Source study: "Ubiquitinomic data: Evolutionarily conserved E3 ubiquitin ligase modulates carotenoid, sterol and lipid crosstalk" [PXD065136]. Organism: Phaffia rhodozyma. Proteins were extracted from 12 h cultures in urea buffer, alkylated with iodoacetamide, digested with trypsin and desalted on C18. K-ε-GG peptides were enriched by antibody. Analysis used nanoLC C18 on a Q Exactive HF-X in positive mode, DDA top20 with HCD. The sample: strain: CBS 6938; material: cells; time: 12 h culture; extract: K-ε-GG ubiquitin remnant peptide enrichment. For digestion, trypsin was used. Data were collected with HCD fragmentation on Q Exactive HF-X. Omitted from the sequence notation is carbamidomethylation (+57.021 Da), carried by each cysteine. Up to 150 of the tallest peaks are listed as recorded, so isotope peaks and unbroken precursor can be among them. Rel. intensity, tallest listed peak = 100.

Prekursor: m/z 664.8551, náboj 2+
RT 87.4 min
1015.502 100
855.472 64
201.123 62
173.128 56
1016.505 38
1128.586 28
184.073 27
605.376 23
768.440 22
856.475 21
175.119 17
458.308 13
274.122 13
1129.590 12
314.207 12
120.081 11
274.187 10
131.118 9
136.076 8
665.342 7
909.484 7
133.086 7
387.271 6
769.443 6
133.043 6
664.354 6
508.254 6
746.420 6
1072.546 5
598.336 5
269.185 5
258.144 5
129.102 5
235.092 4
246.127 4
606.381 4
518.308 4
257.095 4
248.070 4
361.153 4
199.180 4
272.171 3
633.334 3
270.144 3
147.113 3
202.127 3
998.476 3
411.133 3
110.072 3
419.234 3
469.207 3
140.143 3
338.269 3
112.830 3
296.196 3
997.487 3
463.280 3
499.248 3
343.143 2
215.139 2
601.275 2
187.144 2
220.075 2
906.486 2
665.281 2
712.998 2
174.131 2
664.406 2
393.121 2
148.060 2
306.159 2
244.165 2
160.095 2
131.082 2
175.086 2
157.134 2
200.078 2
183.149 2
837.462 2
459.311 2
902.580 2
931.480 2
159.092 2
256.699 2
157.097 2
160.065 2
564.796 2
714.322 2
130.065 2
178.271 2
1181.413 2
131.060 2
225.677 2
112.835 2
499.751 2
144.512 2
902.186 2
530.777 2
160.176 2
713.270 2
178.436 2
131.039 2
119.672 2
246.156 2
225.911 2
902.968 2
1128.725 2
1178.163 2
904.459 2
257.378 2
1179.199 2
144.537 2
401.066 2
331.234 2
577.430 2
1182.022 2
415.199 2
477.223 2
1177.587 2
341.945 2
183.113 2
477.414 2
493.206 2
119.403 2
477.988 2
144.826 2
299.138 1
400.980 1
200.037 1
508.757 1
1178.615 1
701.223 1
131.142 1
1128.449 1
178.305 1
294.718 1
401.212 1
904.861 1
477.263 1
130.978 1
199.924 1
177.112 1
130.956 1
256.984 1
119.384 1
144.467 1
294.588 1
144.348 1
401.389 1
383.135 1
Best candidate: SLICSYFAIVR (firm, 99%)
Calculated mass: 1327.6958 Da | Error: -0.1 ppm | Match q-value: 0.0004 | From protein: Dynamin protein dnm1 (A0A0F7SL65) | Precursor neutral mass: 1327.696 Da
What each peak is: imm(F) at 120.081, imm(C(cam)) at 133.043, imm(Y) at 136.076, a2 at 173.128, a2 13C at 174.131, y1 at 175.119, b2-H2O at 183.113, b2 at 201.123, b2 13C at 202.127, internal-CS-CO at 220.075, internal-IC-CO at 246.127, internal-CS at 248.070, internal-IC at 274.122, y2 at 274.187, b3-H2O at 296.196, b3 at 314.207, internal-ICS-H2O at 343.143, internal-ICS at 361.153, y3 at 387.271, internal-CSY-H2O at 393.121, internal-CSY at 411.133, y7-H2O++ at 419.234, y4 at 458.308, y4 13C at 459.311, internal-SYFA at 469.207, y8-H2O++ at 499.248, y8-H2O++ 13C at 499.751, y8++ at 508.254, y8++ 13C at 508.757, y9++ at 564.796, y5 at 605.376, y5 13C at 606.381, y6 at 768.440, y6 13C at 769.443, y7-H2O at 837.462, y7 at 855.472, y7 13C at 856.475, y8-H2O at 997.487, y8-NH3 at 998.476, y8 at 1015.502, y8 13C at 1016.505, y9 at 1128.586, y9 13C at 1129.590